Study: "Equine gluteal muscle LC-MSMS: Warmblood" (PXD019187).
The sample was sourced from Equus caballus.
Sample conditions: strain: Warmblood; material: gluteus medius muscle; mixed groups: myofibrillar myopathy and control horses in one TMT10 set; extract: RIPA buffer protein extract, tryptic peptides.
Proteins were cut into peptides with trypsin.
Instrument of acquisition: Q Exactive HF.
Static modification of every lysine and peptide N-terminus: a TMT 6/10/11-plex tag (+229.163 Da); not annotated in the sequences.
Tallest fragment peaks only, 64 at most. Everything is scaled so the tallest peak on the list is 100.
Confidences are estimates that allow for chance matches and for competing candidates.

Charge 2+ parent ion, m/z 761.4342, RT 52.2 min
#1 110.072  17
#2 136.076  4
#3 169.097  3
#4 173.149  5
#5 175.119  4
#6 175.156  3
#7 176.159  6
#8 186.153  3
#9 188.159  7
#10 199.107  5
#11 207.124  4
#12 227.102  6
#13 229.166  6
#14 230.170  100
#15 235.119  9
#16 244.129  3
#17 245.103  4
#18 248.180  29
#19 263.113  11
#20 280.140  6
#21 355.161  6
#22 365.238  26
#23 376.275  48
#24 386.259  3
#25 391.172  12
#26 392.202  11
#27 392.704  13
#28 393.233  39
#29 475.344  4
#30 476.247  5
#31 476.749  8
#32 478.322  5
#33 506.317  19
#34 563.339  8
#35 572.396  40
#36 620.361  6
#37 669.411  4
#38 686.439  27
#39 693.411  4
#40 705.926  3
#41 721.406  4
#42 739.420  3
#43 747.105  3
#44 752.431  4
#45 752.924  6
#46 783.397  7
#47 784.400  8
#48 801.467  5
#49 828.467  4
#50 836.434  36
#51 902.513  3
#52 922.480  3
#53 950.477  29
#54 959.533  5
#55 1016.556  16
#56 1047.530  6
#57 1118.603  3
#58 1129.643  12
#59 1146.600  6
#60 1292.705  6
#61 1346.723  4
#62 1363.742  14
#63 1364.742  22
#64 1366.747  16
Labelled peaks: 376.275 y1 +K; 475.344 y2 +V; 572.396 y3 +P; 686.439 y4 +N; 801.467 y5 +D; 902.513 y6 +T; 959.533 y7 +G; 1016.556 y8 +G; 1129.643 y9 +L; 393.233 b1 +Y; 506.317 b2 +L; 563.339 b3 +G; 620.361 b4 +G; 721.406 b5 +T; 836.434 b6 +D; 950.477 b7 +N; 1047.530 b8 +P; 1146.600 b9 +V; 669.411 y4-NH3; 365.238 a1; 478.322 a2; 693.411 a5; 922.480 a7; 1118.603 a9; 752.431 prec-H2O²⁺; 752.924 prec-NH3²⁺; 136.076 imm Y; 230.170 tag ion
Possible peptides:
1) YLGGTDNPVK [99%]
Mods: only the fixed ones; Chemical formula: C63[13C]8H114N14[15N]2O20; Precursor mass error: -4.3 ppm; Matched intensity: 63%; Source protein: Carboxylic ester hydrolase (LOC100050685, A0A9L0SFT5); Residues: 389-398; Taxon: Equus caballus